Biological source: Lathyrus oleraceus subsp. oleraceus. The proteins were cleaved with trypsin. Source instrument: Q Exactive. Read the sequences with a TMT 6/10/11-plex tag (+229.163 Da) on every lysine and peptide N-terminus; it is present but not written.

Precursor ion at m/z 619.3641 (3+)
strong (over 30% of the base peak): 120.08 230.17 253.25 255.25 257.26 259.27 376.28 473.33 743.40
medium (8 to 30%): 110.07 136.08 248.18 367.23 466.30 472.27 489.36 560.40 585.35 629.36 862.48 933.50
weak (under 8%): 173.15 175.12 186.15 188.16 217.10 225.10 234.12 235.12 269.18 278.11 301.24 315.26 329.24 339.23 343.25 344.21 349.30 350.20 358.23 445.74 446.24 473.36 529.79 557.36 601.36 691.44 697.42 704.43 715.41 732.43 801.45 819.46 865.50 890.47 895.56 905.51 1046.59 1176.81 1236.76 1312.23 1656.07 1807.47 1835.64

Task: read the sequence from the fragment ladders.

The uncharged mass of the precursor at m/z 619.3641 (3+) is 1855.070 Da.

y series from the C-terminal end, starting value H2O + H+ (19.018):
y1 376.28: +357.26 = K(+229.16)
y2 473.33: +97.05 = P
y4 697.42: +224.09 = a gap (could be H + S, in either order)
Remaining mass between the last y ion and MH+: 1158.66 = an open gap

b series, read from the N-terminus, beginning at a proton (1.007):
b1 358.23: +357.22 = Q with the terminal +229.16
b2 472.27: +114.04 = N
b3 585.35: +113.08 = L/I
b4 732.43: +147.08 = F
b5 819.46: +87.03 = S
b6 933.50: +114.04 = N
b7 1046.59: +113.09 = L/I

Joining the ladders at b 1046.59 and y 697.42: 113.08 = L/I

Combined: QNLFSNLL<gap 224.09>PK. These steps give only the mass of each gap. Leu and Ile weigh the same, so both are written L.

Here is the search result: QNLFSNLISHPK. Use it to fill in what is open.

- SH: calculated 224.091, observed 224.09
Calculated mass 1855.072 Da; observed 1855.070 Da.

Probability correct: 0.99
Fragment matches: 230.17 -> cleaved tag; 473.33 -> y2; 376.28 -> y1; 120.08 -> imm. F; 110.07 -> imm. H; 933.50 -> b6; 585.35 -> b3; 472.27 -> b2; 1046.59 -> b7; 732.43 -> b4; 819.46 -> b5; 905.51 -> a6; 801.45 -> b5-H2O; 557.36 -> a3; 697.42 -> y4; 358.23 -> b1; 704.43 -> a4
Likely interfering peptide: HVYNFVSSMALK [z=3] - 466.30 -> b2; 489.36 -> y2; 560.40 -> y3; 629.36 -> b3; 691.44 -> y4; 743.40 -> b4; 865.50 -> y6; 890.47 -> b5